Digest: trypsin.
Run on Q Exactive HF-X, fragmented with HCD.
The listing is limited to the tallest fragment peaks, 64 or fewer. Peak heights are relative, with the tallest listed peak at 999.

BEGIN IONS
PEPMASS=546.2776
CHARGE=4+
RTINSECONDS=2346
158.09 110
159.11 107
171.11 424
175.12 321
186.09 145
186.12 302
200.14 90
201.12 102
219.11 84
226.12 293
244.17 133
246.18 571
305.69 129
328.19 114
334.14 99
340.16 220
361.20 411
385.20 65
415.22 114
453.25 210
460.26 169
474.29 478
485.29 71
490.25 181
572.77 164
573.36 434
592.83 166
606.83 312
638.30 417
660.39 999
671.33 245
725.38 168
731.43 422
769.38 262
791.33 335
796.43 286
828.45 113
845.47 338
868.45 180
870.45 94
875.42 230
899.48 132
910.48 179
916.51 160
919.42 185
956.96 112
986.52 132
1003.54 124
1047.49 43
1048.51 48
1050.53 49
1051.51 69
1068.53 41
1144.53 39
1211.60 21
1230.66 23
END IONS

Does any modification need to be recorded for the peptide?
No.

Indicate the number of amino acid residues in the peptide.
19 residues long.

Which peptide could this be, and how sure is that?
  VAVPSREVEAPQKDADEWR [98%]

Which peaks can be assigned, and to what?
158.09  y(1)-NH3
171.11  b(2)
175.12  y(1)
305.69  b(6)++
490.25  y(3)
572.77  y(9)++
671.33  y(17)+++
791.33  y(6)
919.42  y(7)
956.96  y(16)++
1047.49  y(8)
1144.53  y(9)

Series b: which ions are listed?
b2 and b6.

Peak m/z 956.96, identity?
m/z 956.96 is due to y(16)++, that is, the last 16 residues (PSREVEAPQKDADEWR), charge 2+.